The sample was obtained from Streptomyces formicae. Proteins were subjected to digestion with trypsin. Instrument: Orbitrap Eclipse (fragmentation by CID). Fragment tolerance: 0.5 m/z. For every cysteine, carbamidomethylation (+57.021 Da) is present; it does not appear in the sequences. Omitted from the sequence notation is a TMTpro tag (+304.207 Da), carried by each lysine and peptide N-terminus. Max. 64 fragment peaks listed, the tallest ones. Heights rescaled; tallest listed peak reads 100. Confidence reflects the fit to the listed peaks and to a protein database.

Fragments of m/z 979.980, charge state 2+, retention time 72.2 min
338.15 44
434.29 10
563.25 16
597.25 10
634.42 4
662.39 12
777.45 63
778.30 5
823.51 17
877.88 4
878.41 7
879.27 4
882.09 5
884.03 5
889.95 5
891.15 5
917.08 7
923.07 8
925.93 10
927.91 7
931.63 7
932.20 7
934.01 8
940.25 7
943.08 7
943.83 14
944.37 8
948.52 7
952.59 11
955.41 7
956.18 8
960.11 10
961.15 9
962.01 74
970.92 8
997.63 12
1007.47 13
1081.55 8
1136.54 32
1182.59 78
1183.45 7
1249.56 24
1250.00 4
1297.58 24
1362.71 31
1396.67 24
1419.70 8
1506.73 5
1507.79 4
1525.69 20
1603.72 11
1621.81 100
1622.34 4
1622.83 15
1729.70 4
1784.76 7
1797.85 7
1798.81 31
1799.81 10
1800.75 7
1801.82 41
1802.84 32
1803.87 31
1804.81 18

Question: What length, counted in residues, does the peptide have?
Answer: Residue count: 14.

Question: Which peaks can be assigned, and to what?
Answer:
y2 +YR: 338.15
y5 +GSD: 597.25
y7 +LL: 823.51
y8 +E: 952.59
y9 +E: 1081.55
y10 +T: 1182.59
y11 +D: 1297.58
y12 +V: 1396.67
y13 +E: 1525.69
b1 +E: 434.29
b2 +E: 563.25
b3 +V: 662.39
b4 +D: 777.45
b5 +T: 878.41
b6 +E: 1007.47
b7 +E: 1136.54
b8 +L: 1249.56
b9 +L: 1362.71
b10 +G: 1419.70
b11 +S: 1506.73
b12 +D: 1621.81
b13 +Y: 1784.76
b12-H2O: 1603.72
a3: 634.42
p-H2O^2: 970.92
b4+i: 778.30
b5+i: 879.27
y10+i: 1183.45

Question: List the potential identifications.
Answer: EEVDTEELLGSDYR
Est. probability: 0.99

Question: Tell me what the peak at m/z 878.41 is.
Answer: Peak m/z 878.41 -> b5: the first 5 residues (EEVDT), charge 1+.